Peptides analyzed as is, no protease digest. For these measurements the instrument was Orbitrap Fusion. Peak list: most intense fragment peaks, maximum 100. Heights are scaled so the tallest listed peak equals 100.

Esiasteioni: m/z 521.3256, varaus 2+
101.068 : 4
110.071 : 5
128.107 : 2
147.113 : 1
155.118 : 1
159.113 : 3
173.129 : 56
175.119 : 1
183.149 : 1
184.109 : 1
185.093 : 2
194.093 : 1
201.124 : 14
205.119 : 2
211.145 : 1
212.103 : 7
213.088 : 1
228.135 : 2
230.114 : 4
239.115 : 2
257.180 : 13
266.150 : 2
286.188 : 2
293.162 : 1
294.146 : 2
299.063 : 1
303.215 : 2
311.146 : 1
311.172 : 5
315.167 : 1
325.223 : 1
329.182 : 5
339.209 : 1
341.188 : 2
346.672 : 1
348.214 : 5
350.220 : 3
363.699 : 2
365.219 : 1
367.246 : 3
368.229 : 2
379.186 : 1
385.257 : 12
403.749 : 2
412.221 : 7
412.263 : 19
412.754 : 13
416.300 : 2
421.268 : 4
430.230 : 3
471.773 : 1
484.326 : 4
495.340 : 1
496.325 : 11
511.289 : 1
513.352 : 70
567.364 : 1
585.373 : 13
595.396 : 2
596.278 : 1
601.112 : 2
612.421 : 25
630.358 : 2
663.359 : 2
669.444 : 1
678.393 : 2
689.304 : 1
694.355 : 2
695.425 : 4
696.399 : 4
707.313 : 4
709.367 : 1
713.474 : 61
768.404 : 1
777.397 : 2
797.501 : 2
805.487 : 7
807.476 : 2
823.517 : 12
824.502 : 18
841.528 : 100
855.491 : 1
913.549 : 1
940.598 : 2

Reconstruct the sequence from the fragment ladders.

The neutral mass of the precursor (m/z 521.3256, 2+) is 1040.637 Da.

Take water plus a proton (19.018) as the start and read the y series from the C-terminus:
y1 147.113: +128.095 = K
y2 303.215: +156.102 = R
y3 416.300: +113.085 = L/I
y4 513.352: +97.052 = P
y5 612.421: +99.069 = V
y6 713.474: +101.053 = T
y7 841.528: +128.054 = Q
y8 940.598: +99.070 = V
Gap between the last y ion and the whole peptide (MH+): 101.05 = T

Starting from a proton (1.007), the b series reads from the N-terminus:
b2 201.124: +200.117 = a gap consistent with L/I + S, or T + V
b3 329.182: +128.058 = Q
b4 430.230: +101.048 = T

TVQTVPLRK matches; calculated mass 1040.634 Da. These steps cannot tell L from I.

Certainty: 99%
What each peak is: 147.11 -> y1 | 303.22 -> y2 | 416.30 -> y3 | 513.35 -> y4 | 257.18 -> y4^2 | 612.42 -> y5 | 713.47 -> y6 | 841.53 -> y7 | 421.27 -> y7^2 | 940.60 -> y8 | 201.12 -> b2 | 329.18 -> b3 | 430.23 -> b4 | 286.19 -> y2-17 | 495.34 -> y4-18 | 496.33 -> y4-17 | 595.40 -> y5-17 | 823.52 -> y7-18 | 824.50 -> y7-17 | 412.26 -> y7-18^2 | 412.75 -> y7-17^2 | 311.17 -> b3-18 | 412.22 -> b4-18 | 511.29 -> b5-18 | 173.13 -> a2 | 183.15 -> int PL-28 | 211.15 -> int PL | 212.10 -> int QT-18 | 228.14 -> int VQ | 230.11 -> int QT | 367.25 -> int PLR